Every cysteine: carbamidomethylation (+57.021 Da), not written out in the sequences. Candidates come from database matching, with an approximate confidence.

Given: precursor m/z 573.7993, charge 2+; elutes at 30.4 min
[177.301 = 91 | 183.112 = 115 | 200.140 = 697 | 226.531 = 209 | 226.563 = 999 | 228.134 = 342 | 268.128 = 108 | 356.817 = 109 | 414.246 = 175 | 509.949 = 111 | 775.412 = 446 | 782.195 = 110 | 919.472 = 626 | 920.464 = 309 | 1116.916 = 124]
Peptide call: NLGSPTYPAAR
Confidence in the match: 0.90
Modified residues: none
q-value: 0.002
Protein's organism: Fervidobacterium islandicum
Measured neutral mass: 1145.584 Da
Assignments: 200.140 is a2, 919.472 is y9, 775.412 is y7, 228.134 is b2, 414.246 is y4, 268.128 is b3-NH3

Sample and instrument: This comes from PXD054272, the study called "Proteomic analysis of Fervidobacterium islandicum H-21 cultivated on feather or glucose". The sample is from Fervidobacterium islandicum. Digest: trypsin. Instrument of acquisition: Orbitrap Exploris 480.